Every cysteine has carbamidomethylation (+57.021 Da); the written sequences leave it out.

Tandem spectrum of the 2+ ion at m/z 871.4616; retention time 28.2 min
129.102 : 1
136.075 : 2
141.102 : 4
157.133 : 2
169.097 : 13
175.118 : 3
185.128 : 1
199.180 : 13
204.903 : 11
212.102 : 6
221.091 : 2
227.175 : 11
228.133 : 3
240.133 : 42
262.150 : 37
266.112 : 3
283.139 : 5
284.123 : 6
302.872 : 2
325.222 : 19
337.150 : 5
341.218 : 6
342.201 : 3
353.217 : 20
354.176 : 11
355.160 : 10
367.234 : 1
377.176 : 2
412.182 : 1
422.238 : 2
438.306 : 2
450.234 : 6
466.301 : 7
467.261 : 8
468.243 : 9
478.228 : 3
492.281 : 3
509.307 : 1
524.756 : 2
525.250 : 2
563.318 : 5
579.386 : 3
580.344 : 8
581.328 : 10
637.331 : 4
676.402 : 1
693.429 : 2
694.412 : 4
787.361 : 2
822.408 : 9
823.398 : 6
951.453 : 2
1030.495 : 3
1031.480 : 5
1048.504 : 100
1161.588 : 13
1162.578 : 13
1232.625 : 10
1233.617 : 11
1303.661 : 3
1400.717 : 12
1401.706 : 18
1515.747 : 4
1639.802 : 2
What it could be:
#1 ILN[Deamidated]PAAIPEGQFIDSR - 90%
#2 ILNPAAIPEGQFIDSR isolated at M+1 - 5%
Either deamidation, or the instrument picked a heavier isotope.
Monoisotopic mass: 1740.9046 Da
Explained intensity: 67%
Measured neutral mass: 1740.909 Da
Residues the ladder does not order: G10-Q11, F12-I13
Ion assignments for the leading candidate: 141.102 = internal PA-CO | 157.133 = internal AI-CO | 169.097 = internal PA | 175.118 = y1+ | 185.128 = internal AI | 199.180 = a2+ | 227.175 = b2+ | 240.133 = internal PAA | 262.150 = y2+ | 284.123 = internal N[Deamidated]PA | 342.201 = b3+ | 353.217 = internal PAAI | 355.160 = internal N[Deamidated]PAA | 377.176 = y3+ | 412.182 = internal PEGQ | 492.281 = b5-H2O+ | 524.756 = y9++ | 563.318 = b6-H2O+ | 581.328 = b6+ | 637.331 = y5+ | 676.402 = b7-H2O+ | 694.412 = b7+ | 822.408 = y7+ | 951.453 = y8+ | 1030.495 = y9-H2O+ | 1031.480 = y9-NH3+ | 1048.504 = y9+ | 1161.588 = y10+ | 1232.625 = y11+ | 1303.661 = y12+ | 1400.717 = y13+ | 1515.747 = y14+

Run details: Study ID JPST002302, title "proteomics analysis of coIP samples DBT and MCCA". In terms of species, the sample is from Mus musculus. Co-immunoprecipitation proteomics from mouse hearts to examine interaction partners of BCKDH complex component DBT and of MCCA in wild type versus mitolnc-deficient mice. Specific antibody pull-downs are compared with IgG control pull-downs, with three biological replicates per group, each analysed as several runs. Sample conditions: treatment: anti-MCCA antibody pull-down. The peptides come from proteins digested with trypsin. Instrument used: Q Exactive. Fragmentation used: HCD.